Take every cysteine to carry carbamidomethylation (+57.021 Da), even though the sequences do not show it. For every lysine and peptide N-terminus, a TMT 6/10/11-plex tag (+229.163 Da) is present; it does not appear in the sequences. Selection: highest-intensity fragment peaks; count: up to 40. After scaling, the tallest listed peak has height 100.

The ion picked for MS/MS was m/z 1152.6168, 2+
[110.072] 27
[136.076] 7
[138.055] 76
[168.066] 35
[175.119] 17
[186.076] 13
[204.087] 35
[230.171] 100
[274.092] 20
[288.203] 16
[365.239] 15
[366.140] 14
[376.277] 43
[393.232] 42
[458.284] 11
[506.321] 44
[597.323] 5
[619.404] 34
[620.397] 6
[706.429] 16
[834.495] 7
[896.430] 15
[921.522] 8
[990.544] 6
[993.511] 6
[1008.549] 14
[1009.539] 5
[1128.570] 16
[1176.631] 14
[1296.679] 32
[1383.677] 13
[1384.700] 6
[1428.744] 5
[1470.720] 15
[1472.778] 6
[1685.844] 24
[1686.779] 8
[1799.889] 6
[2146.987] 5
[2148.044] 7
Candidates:
#1 YLLSQSSPAPLTAAEEELR: secure
Mods: only the fixed ones
Calculated mass: 2303.2212 Da
Order not shown by the fragments: P8-A9, P10-E17
What each peak is: 175.119 is y1, 288.203 is y2, 1128.570 is y10, 1296.679 is y12, 1470.720 is y14, 1685.844 is y16, 393.232 is b1, 506.321 is b2, 619.404 is b3, 706.429 is b4, 834.495 is b5, 921.522 is b6, 1008.549 is b7, 1176.631 is b9, 990.544 is b7-H2O, 365.239 is a1, 136.076 is immonium Y, 230.171 is whole tag

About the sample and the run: The origin of the sample is Homo sapiens. The sample: run type: fraction series; material: synovial tissue; mixed groups: rheumatoid arthritis pools and osteoarthritis pools; extract: high pH reversed-phase peptide fraction. The proteins underwent trypsin digestion. The measurements used Q Exactive as the mass spectrometer and HCD for fragmentation.